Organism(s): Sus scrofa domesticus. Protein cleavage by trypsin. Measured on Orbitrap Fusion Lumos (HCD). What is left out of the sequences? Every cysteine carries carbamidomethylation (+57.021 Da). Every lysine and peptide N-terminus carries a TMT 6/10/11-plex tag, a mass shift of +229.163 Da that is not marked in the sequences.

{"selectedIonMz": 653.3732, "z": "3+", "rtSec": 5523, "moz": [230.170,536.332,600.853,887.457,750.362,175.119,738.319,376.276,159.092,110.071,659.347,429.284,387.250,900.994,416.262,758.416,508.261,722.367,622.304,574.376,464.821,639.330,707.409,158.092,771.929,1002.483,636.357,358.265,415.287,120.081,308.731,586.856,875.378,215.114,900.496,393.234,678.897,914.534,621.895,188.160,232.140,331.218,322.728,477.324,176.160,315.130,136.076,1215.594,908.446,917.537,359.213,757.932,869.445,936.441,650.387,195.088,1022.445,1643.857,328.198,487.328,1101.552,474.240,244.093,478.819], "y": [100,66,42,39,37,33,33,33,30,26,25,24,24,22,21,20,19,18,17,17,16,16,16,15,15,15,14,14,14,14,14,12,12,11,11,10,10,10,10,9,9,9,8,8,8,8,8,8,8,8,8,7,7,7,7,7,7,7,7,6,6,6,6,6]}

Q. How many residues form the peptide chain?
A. 15 amino acid residues.

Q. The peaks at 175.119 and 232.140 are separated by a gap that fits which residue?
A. They sit 57.021 apart, and that matches glycine (G) (residue mass 57.021).

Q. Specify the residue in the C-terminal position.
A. R, arginine.

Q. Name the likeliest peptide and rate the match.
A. GKVNVDEVGGEALGR, probability 0.99

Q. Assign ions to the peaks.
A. 158.092 [y1-NH3], 175.119 [y1], 215.114 [y2-NH3], 230.170 [intact tag], 232.140 [y2], 244.093 [internal GGE], 315.130 [internal GGEA], 322.728 [b2++], 328.198 [y3-NH3], 416.262 [y4], 429.284 [b4++], 478.819 [b5++], 536.332 [b6++], 600.853 [b7++], 650.387 [b8++], 659.347 [y7], 678.897 [b9++], 707.409 [b10++], 758.416 [y8], 771.929 [b11++], 869.445 [y9-H2O], 887.457 [y9], 1002.483 [y10], 1101.552 [y11], 1215.594 [y12]

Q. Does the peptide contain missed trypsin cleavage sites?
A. Missed sites: 1, after K2.